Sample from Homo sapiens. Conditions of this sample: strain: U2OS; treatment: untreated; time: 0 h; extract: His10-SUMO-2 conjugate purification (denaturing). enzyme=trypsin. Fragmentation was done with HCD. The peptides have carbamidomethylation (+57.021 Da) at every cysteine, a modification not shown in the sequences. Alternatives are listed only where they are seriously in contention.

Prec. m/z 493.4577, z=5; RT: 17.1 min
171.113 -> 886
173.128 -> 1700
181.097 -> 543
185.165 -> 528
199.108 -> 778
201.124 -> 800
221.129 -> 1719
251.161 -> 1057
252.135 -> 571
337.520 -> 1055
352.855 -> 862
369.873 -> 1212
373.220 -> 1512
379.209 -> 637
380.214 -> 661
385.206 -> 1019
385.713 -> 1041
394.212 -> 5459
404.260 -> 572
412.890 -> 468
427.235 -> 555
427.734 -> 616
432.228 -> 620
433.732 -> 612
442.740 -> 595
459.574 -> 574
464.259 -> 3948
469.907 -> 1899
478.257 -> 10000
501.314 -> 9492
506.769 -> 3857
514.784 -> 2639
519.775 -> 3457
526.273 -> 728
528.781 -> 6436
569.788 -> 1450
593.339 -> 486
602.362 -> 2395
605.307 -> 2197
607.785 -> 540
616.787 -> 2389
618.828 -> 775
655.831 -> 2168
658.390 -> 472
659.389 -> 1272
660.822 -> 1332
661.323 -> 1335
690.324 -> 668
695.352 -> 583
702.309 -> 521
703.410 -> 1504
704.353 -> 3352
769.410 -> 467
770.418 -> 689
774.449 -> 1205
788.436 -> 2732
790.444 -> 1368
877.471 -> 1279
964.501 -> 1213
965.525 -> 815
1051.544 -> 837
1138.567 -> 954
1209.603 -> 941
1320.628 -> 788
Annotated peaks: y3 +TRK 404.260, y4 +P 501.314, y4(2+) 251.161, y5 +T 602.362, y6 +T 703.410, y7 +S 790.444, y8 +S 877.471, y9 +S 964.501, y10 +S 1051.544, y10(2+) 526.273, y11 +S 1138.567, y11(2+) 569.788, y12 +A 1209.603, y12(2+) 605.307, y13(2+) +T 655.831, y14(2+) +P 704.353, y14(3+) 469.907, b7(2+) 394.212, b8(2+) +P 442.740, b9(2+) +A 478.257, b10(2+) +T 528.781, b10(3+) 352.855, b11(3+) +P 385.206, y14-H2O(2+) 695.352, b7-H2O 769.410, b8-H2O(2+) 433.732, b10-H2O(2+) 519.775, b12-H2O(2+) 618.828, internal TP-CO 171.113, internal TP-H2O 181.097, internal TP 199.108
Candidate sequences:
1. RRSNVSSPATPTASSSSSTTPTRK	firm, 99%
Modified residues: none
Theoretical neutral mass: 2462.2473 Da
Precursor error: +1.9 ppm
Intensity explained: 62%
Bond coverage: 15 of 23
From protein: TP53-binding protein 1 (TP53BP1, Q12888)
Measured neutral mass: 2462.252 Da
Residues whose order the peaks leave open: R1-S7, T22-K24